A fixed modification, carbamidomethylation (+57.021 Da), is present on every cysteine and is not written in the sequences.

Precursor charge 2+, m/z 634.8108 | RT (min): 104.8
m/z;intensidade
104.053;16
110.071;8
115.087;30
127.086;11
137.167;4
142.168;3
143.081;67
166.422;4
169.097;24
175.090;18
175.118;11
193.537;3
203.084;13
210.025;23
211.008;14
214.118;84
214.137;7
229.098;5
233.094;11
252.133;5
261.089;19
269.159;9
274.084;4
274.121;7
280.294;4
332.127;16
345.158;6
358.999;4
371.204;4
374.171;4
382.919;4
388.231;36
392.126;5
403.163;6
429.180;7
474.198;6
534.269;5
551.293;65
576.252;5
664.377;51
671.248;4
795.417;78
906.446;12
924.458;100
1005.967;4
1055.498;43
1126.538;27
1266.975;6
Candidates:
- AAAMEMLYGGVR - almost certain, 99%
Molecular formula: C54H89N15O16S2 | Theoretical neutral mass: 1267.6053 Da | Error: +1.4 ppm | Share of listed intensity explained: 81% | Observed mass: 1267.607 Da
Peak labels:
  104.053 imm. M
  115.087 a2
  143.081 b2
  175.090 int. AM-CO
  175.118 y1
  203.084 int. AM
  214.118 b3
  233.094 int. ME-CO
  261.089 int. ME
  274.121 int. AAM
  332.127 int. AME
  345.158 b4
  371.204 y4-NH3
  374.171 int. EML
  388.231 y4
  403.163 int. AAME
  474.198 b5
  534.269 y5-NH3
  551.293 y5
  664.377 y6
  795.417 y7
  906.446 y8-H2O
  924.458 y8
  1055.498 y9
  1126.538 y10

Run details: The study's record names Leishmania tarentolae and Trypanosoma cruzi cruzi. The peptides come from proteins digested with trypsin. Instrument for these spectra: Q Exactive.